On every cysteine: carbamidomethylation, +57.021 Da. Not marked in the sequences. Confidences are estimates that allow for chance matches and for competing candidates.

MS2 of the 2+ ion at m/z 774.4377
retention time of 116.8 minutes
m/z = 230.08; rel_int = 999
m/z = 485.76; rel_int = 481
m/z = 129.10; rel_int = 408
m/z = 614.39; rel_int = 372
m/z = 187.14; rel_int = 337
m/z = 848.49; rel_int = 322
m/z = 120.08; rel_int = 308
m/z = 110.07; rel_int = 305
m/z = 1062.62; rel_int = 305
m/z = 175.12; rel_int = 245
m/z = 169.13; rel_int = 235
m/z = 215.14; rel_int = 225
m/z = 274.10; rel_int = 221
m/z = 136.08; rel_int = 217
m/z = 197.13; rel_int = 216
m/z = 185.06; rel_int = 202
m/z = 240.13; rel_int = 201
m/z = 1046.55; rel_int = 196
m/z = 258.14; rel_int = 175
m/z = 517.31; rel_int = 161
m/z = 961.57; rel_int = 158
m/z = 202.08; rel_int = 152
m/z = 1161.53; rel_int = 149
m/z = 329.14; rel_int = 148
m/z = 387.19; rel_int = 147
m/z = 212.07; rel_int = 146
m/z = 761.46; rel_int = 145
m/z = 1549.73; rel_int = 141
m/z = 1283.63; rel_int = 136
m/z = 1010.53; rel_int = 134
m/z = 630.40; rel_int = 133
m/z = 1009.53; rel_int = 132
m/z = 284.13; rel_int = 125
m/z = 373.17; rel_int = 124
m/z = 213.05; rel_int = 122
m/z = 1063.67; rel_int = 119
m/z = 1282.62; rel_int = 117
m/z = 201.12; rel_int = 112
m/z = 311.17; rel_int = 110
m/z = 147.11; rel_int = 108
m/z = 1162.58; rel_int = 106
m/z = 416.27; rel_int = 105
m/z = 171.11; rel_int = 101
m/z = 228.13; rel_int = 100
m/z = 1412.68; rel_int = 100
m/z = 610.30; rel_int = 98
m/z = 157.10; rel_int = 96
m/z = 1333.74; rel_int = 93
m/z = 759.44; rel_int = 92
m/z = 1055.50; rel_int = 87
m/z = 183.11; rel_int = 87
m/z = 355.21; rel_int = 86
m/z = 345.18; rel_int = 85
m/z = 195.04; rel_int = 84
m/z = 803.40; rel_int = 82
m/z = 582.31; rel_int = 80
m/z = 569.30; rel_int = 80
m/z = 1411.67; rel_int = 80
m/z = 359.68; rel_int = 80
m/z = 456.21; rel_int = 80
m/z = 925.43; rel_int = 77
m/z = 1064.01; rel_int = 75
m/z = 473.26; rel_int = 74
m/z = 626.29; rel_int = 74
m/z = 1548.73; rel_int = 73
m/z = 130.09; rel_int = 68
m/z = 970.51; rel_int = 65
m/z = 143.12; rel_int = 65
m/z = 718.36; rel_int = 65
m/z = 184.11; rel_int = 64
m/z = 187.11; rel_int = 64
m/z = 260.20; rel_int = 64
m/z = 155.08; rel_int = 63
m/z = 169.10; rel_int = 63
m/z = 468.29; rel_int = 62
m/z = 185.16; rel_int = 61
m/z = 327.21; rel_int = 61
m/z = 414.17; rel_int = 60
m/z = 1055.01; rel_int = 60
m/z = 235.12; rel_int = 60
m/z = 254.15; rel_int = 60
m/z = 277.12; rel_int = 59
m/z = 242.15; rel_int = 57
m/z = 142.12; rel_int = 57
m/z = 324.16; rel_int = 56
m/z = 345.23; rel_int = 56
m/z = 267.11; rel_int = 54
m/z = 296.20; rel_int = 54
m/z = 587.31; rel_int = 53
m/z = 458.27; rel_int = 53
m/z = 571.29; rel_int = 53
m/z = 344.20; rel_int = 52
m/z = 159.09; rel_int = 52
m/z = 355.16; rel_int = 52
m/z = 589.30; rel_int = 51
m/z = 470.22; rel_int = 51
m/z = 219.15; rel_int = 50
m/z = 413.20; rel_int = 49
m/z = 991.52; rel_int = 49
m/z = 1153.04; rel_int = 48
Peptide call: ITGDVTISFPSGIIK
Posterior probability: 99%
Formula: C71H118N16O22
Explained intensity: 32%
Source protein: F-BAR domain only protein 2 (Fcho2, Q3UQN2)
Location: 568-582
Protein's organism: Mus musculus
Observed mass: 1546.861 Da
Residues whose order the peaks leave open: I1-T2, G3-D4, P10-I13
Assignments: 147.11 y(1) | 260.20 y(2) | 614.39 y(6) | 761.46 y(7) | 848.49 y(8) | 961.57 y(9) | 1062.62 y(10) | 1333.74 y(13) | 215.14 b(2) | 387.19 b(4) | 587.31 b(6) | 129.10 y(1)-H2O | 130.09 y(1)-NH3 | 197.13 b(2)-H2O | 254.15 b(3)-H2O | 569.30 b(6)-H2O | 187.14 a(2) | 240.13 SGI-H2O internal | 258.14 SGI internal | 274.10 TGD internal | 373.17 TGDV internal | 120.08 F immonium
Probably mixed in: DNVAGVTLPVFEHYHEGTDSYELTGLAR, 4+, precursor 773.38. Ions: 175.12 y(1) | 230.08 b(2) | 517.31 y(5) | 630.40 y(6) | 759.44 y(7) | 1009.53 y(9) | 1282.62 y(12) | 1411.67 y(13) | 1548.73 y(14)

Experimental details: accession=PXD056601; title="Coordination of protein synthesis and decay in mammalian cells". Species of origin: Mus musculus. enzyme=trypsin. Recorded with HCD fragmentation (instrument: Orbitrap Exploris 480).